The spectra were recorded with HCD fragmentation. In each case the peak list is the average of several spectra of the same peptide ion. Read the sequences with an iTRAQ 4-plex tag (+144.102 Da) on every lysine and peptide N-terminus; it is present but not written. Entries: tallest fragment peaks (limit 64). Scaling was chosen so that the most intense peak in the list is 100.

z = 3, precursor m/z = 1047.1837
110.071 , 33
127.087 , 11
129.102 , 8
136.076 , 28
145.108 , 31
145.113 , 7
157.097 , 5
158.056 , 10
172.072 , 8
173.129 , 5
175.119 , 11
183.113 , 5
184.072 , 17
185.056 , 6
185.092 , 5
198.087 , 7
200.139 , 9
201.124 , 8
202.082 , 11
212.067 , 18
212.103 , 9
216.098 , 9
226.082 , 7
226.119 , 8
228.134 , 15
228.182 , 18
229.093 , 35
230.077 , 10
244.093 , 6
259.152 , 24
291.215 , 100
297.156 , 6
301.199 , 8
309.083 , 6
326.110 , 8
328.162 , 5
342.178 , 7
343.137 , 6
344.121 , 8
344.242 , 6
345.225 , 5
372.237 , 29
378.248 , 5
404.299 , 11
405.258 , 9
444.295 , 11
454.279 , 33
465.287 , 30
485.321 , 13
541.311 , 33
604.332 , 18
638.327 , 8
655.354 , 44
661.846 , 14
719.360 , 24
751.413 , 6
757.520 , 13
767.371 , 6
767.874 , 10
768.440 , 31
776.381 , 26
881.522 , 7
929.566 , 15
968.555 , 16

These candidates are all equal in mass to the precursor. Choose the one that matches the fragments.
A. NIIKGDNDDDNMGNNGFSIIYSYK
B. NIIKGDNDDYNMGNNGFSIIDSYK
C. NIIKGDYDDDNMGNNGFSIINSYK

C, NIIKGDYDDDNMGNNGFSIINSYK. Count the b and y ions that match: 9 for A, 9 for B and 17 for C.

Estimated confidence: high, 99%
Ion assignments: 291.215 y(1); 655.354 y(4); 229.093 int. NN; 541.311 y(3); 454.279 y(2); 145.108 tag ion; 768.440 y(5); 465.287 b(6)++; 372.237 b(2); 136.076 imm. Y; 776.381 b(11)++; 259.152 b(1); 719.360 b(10)++; 604.332 b(8)++; 184.072 int. NS-H2O; 968.555 y(7); 929.566 b(6); 228.134 int. IN; 661.846 b(9)++; 485.321 b(3); 757.520 b(4); 202.082 int. NS; 230.077 int. DN; 767.874 b(11)-NH3++; 200.139 int. IN-CO; 638.327 y(4)-NH3; 172.072 int. GN; 201.124 int. SI; 881.522 y(6); 344.242 a(2); 343.137 int. GNNG; 751.413 y(5)-NH3; 767.371 b(11)-H2O++; 183.113 int. SI-H2O; 173.129 int. SI-CO